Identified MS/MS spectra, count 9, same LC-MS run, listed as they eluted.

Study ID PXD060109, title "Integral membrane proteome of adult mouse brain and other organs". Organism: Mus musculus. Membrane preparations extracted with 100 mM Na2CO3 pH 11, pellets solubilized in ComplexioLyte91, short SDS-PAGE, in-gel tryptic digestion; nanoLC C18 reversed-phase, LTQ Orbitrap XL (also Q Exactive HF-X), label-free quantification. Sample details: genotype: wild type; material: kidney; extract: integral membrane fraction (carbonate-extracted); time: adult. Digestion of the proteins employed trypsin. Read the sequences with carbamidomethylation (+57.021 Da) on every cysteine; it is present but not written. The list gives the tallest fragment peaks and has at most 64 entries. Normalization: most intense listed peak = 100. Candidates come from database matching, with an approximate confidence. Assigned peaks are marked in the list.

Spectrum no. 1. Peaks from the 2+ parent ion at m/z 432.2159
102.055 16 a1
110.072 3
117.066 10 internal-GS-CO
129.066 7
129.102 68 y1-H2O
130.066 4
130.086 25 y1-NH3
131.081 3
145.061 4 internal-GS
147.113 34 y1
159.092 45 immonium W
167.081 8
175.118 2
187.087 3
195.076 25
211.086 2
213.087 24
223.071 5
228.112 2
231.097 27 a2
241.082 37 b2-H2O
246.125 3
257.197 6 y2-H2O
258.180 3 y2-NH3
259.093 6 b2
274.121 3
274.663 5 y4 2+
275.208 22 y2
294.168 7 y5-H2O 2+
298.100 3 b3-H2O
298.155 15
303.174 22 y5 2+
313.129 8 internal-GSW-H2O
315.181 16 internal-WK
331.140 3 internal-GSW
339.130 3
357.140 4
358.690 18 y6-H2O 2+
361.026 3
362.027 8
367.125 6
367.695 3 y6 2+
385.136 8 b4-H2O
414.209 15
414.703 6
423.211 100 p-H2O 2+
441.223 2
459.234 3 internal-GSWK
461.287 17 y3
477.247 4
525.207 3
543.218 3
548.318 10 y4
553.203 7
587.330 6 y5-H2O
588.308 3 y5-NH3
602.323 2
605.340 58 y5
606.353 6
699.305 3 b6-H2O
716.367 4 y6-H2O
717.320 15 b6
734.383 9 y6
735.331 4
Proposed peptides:
1. EEGSWKK (confidence 99%)
Modifications: none | Measured neutral mass: 862.417 Da

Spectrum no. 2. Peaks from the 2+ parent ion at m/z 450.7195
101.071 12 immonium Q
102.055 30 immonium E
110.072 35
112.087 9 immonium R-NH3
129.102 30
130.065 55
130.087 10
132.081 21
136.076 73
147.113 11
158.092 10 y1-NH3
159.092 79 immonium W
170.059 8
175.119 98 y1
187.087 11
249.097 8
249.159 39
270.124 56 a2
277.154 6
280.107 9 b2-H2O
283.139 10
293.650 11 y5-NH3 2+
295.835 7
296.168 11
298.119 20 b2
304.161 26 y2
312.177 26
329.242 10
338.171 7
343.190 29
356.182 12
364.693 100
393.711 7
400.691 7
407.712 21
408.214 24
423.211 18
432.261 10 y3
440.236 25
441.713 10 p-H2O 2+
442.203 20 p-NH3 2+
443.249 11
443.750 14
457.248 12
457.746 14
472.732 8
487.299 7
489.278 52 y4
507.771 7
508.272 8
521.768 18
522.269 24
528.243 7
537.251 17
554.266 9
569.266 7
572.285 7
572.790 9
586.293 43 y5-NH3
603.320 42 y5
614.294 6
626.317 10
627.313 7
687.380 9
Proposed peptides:
1. [Gln->pyro-Glu]-QWNGKER (confidence 99%)
Modifications: cyclisation to pyroglutamate on the N-terminus | Measured neutral mass: 899.424 Da

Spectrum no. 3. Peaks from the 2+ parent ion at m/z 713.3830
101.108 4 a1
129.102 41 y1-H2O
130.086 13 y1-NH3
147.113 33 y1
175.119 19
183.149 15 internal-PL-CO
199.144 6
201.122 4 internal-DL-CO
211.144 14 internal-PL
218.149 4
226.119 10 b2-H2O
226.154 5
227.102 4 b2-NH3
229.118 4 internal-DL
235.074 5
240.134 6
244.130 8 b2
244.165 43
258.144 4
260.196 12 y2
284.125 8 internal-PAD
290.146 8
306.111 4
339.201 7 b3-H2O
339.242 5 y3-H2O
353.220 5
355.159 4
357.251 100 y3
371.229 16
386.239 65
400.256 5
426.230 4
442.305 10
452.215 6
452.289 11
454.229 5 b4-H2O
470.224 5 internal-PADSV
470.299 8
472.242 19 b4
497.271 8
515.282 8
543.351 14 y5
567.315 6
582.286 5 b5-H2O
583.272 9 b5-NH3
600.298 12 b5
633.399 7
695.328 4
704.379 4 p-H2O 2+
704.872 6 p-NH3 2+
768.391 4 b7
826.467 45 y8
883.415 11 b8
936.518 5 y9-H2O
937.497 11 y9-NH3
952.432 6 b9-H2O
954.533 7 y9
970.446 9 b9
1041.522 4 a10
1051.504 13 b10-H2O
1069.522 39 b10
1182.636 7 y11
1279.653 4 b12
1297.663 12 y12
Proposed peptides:
1. KDLDQPADSVPLK (confidence 99%)
Modifications: none | Measured neutral mass: 1424.751 Da

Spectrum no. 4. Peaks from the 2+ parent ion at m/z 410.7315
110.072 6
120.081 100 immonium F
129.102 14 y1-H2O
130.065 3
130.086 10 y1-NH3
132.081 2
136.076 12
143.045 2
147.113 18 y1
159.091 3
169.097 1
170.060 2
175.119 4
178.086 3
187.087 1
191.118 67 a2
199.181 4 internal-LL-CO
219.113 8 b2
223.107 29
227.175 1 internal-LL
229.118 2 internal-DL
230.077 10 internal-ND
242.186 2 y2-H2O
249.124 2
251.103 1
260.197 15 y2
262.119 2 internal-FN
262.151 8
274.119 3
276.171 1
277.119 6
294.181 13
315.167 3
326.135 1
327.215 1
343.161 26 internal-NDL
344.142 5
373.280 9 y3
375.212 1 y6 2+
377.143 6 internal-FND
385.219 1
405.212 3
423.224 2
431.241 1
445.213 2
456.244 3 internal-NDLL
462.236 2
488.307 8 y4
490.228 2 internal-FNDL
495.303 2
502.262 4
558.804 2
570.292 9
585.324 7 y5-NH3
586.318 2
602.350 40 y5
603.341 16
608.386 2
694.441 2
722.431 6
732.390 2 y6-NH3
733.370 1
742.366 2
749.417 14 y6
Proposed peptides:
1. AFNDLLK (confidence 99%)
Modifications: none | Measured neutral mass: 819.448 Da

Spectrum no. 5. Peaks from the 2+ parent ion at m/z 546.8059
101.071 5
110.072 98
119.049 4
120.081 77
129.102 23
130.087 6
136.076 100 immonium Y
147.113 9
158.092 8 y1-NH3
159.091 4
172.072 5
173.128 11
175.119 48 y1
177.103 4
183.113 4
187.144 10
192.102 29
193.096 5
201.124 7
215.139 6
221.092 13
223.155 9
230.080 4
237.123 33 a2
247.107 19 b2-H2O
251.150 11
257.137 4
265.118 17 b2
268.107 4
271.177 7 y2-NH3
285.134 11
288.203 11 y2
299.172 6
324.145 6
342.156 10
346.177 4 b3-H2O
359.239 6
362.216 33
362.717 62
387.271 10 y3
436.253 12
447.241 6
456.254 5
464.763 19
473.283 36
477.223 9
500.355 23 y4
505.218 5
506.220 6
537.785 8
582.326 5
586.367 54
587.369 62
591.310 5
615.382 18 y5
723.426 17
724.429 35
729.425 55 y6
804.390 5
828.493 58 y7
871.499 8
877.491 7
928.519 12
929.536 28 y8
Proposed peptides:
1. YTVNDLVLR (confidence 99%)
Modifications: none | Measured neutral mass: 1091.597 Da

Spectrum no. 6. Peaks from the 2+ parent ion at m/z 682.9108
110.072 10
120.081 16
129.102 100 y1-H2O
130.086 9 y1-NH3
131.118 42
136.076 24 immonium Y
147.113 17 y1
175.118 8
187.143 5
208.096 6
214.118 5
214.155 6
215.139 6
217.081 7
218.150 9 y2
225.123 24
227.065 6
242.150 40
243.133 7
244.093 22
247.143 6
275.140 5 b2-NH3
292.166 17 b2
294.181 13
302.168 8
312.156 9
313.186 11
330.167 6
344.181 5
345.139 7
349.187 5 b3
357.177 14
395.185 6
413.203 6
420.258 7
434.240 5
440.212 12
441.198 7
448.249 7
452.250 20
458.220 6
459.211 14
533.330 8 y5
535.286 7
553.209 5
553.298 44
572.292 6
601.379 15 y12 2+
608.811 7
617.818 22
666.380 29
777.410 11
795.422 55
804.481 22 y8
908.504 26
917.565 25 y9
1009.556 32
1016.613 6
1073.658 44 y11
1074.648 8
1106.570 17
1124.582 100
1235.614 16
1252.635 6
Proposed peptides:
1. YKGVLGTITTLAK (confidence 99%)
Modifications: none | Measured neutral mass: 1363.807 Da
Likely interfering peptide: IQDTIEITGTFK (2+, m/z 683.37): 242.150 b2 | 294.181 y2 | 357.177 b3 | 452.250 y4 | 553.298 y5 | 666.380 y6 | 795.422 y7 | 908.504 y8 | 1009.556 y9 | 1124.582 y10 | 1252.635 y11

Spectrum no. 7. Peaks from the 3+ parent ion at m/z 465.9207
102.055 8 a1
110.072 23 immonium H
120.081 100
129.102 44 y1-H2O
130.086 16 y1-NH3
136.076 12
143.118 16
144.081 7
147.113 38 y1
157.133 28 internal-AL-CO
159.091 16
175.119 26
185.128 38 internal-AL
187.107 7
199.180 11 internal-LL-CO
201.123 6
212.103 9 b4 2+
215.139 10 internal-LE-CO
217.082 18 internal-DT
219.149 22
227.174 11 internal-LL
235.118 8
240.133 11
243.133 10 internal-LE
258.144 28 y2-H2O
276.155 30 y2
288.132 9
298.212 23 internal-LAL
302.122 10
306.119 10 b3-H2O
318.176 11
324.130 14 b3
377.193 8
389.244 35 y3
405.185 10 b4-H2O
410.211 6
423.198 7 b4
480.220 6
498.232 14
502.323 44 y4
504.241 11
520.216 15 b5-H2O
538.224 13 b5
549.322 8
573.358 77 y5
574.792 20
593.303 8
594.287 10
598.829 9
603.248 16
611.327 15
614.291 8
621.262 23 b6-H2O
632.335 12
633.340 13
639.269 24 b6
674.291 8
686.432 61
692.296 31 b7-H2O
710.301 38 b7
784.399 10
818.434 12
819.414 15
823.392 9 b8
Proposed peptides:
1. EGHVDTALALLEK (confidence 99%)
Modifications: none | Measured neutral mass: 1394.740 Da

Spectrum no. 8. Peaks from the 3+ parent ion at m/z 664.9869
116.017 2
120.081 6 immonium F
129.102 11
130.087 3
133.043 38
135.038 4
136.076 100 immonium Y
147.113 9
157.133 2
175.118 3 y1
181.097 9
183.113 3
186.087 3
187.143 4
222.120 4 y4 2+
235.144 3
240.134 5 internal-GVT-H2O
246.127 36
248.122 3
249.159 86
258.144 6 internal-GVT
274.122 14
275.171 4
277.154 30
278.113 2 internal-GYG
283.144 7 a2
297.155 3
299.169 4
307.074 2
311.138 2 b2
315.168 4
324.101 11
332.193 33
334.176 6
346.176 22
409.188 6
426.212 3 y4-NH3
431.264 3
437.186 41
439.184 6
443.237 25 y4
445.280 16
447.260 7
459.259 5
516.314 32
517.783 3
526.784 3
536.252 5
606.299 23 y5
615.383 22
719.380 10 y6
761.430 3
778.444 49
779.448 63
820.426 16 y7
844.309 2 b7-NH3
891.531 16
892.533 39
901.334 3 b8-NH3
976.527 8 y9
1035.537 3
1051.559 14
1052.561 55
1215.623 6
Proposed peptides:
1. FYNSEGYGVGVTLYPNGR (confidence 90%)
Modifications: none | Measured neutral mass: 1991.939 Da
Likely interfering peptide: LYCIYVAIGQK (2+, m/z 664.36): 147.113 y1 | 275.171 y2 | 277.154 b2 | 332.193 y3 | 437.186 b3 | 516.314 y5 | 615.383 y6 | 778.444 y7 | 891.531 y8 | 1051.559 y9

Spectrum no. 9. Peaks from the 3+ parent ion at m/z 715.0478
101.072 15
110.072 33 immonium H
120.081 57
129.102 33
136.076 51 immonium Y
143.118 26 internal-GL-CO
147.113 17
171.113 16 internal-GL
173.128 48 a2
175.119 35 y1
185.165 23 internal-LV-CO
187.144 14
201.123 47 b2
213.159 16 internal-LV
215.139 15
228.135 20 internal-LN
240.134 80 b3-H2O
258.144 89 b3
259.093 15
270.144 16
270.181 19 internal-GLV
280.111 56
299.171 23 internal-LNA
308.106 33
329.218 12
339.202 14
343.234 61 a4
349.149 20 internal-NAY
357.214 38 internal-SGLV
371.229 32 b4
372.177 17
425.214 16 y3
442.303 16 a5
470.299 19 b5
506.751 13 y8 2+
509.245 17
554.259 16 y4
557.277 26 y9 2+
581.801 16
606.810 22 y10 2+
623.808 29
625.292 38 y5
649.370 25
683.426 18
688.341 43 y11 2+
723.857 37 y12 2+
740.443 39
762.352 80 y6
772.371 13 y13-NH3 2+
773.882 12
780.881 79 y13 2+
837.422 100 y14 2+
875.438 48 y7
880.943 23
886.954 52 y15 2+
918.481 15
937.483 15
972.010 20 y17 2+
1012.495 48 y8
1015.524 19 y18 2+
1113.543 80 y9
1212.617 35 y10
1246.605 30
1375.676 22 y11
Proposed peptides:
1. LSGLVLNAYVTHLHAEYSR (confidence 99%)
Modifications: none | Measured neutral mass: 2142.122 Da